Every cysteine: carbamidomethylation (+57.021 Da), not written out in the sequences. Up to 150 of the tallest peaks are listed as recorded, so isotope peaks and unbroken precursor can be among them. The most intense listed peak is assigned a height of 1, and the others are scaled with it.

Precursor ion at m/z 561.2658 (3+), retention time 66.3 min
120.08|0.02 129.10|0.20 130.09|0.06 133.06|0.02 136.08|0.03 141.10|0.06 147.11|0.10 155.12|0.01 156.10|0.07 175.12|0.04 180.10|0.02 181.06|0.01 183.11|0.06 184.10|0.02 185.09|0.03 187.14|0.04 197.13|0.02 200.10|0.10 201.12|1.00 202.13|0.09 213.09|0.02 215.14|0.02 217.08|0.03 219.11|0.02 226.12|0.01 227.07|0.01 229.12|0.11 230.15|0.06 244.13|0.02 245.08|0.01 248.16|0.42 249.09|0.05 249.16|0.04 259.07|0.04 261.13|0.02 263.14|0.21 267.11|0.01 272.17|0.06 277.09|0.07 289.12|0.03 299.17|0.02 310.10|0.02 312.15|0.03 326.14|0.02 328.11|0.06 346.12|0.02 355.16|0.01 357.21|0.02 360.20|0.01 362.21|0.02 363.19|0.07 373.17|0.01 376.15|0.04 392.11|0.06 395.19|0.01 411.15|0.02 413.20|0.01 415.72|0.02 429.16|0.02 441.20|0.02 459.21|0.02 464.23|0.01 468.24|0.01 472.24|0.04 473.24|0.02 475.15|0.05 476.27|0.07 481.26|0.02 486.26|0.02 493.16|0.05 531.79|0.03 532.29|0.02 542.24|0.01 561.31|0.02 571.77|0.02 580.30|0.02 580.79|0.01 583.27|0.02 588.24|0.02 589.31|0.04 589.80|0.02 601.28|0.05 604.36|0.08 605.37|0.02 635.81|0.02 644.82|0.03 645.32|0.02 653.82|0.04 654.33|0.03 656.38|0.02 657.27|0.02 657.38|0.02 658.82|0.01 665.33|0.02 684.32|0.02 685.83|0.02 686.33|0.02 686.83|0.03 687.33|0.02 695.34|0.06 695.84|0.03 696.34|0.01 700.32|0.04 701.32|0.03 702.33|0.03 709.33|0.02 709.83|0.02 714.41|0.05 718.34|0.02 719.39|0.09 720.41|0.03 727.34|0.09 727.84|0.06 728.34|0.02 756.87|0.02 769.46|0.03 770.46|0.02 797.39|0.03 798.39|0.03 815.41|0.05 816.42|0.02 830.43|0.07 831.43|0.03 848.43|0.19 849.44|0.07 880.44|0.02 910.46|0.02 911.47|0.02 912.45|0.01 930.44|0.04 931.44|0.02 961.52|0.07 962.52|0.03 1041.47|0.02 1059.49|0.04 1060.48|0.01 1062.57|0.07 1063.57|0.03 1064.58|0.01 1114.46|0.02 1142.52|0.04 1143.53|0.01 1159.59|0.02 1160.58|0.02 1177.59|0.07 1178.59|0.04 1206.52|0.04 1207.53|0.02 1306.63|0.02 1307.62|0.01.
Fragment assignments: 147.11 y1 | 248.16 y2 | 363.19 y3 | 476.27 y4 | 604.36 y5 | 719.39 y6 | 360.20 y6^2+ | 848.43 y7 | 961.52 y8 | 481.26 y8^2+ | 1062.57 y9 | 531.79 y9^2+ | 1177.59 y10 | 589.31 y10^2+ | 1306.63 y11 | 653.82 y11^2+ | 727.34 y12^2+ | 229.12 b2 | 376.15 b3 | 1206.52 b10 | 129.10 y1-H2O | 130.09 y1-NH3 | 230.15 y2-H2O | 830.43 y7-H2O | 415.72 y7-H2O^2+ | 1159.59 y10-H2O | 580.30 y10-H2O^2+ | 580.79 y10-NH3^2+ | 644.82 y11-H2O^2+ | 695.34 y12-CH4SO^2+ | 718.34 y12-H2O^2+ | 312.15 b3-CH4SO | 441.20 b4-CH4SO | 657.27 b6-CH4SO | 1142.52 b10-CH4SO | 201.12 a2 | 187.14 internal-TI-CO | 197.13 internal-TI-H2O | 215.14 internal-TI | 217.08 internal-DT | 227.07 internal-ED-H2O | 244.13 internal-DK | 245.08 internal-ED | 249.09 internal-M(+15.99)E-CO | 259.07 internal-M(+15.99)E-H2O | 261.13 internal-IM(+15.99) | 277.09 internal-M(+15.99)E | 328.11 internal-EDT-H2O | 346.12 internal-EDT | 355.16 internal-EDK-H2O | 357.21 internal-DKL | 373.17 internal-EDK | 392.11 internal-M(+15.99)ED | 459.21 internal-EDTI | 472.24 internal-DKLD | 486.26 internal-IEDK | 493.16 internal-M(+15.99)EDT | 202.13 a2 iso1 | 249.16 y2 iso1 | 473.24 internal-DKLD iso1 | 532.29 y9^2+ iso1 | 589.80 y10^2+ iso1 | 605.37 y5 iso1 | 645.32 y11-H2O^2+ iso1 | 654.33 y11^2+ iso1 | 695.84 y12-CH4SO^2+ iso1 | 696.34 y12-CH4SO^2+ iso2 | 727.84 y12^2+ iso1 | 728.34 y12^2+ iso2 | 831.43 y7-H2O iso1 | 849.44 y7 iso1 | 962.52 y8 iso1 | 1063.57 y9 iso1 | 1064.58 y9 iso2 | 1143.53 b10-CH4SO iso1 | 1160.58 y10-H2O iso1 | 1178.59 y10 iso1 | 1207.53 b10 iso1
Top candidate: DIM(+15.99)EDTIEDKLDTK [99%]
Mods: oxidation on M3
Matched intensity: 69%
Species: Mus musculus
Observed mass: 1680.776 Da
Residues the ladder does not order: D1-I2

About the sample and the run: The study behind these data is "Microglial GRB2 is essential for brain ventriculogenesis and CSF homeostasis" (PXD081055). Organism: Mus musculus. The sample: material: whole brain; genotype: wild type (Grb2 fl/fl control). The proteins underwent trypsin digestion. Instrument: Q Exactive Plus; fragmentation: HCD.